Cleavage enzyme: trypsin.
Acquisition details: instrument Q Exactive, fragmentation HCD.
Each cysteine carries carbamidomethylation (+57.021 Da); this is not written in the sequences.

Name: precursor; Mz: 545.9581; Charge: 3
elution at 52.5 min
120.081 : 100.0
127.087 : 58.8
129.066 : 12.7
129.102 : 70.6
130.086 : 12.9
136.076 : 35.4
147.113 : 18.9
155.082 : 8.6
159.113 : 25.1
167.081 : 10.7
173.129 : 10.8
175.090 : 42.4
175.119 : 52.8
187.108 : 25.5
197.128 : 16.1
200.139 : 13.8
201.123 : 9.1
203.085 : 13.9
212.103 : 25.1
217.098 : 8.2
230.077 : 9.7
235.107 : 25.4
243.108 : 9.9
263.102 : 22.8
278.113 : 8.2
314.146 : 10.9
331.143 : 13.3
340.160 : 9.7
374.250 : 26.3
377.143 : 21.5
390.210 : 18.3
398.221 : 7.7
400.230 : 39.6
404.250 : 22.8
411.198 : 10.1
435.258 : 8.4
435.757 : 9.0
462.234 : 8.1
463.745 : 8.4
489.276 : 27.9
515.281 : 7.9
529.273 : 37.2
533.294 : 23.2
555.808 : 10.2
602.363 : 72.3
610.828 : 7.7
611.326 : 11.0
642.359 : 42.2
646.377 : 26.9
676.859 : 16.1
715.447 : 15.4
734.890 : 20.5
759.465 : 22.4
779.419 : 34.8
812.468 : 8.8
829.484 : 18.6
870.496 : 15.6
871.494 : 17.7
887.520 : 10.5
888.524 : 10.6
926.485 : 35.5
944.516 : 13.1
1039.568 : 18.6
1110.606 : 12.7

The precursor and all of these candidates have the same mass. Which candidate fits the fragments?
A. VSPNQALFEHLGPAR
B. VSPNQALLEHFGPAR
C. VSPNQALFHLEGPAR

The answer is VSPNQALFHLEGPAR, option C. b and y ions matched to peaks: 11 for A, 9 for B and 13 for C.

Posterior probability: 0.99
Ions assigned: 120.081 imm F, 159.113 a2, 175.119 y1, 187.108 b2, 314.146 internal-NQA, 340.160 internal-PNQ, 390.210 y7(2+), 398.221 internal-LFH, 400.230 y4, 411.198 internal-PNQA, 463.745 y8(2+), 529.273 y5, 555.808 y10(2+), 610.828 y11-H2O(2+), 611.326 y11-NH3(2+), 642.359 y6, 676.859 y12(2+), 779.419 y7, 926.485 y8, 1039.568 y9, 1110.606 y10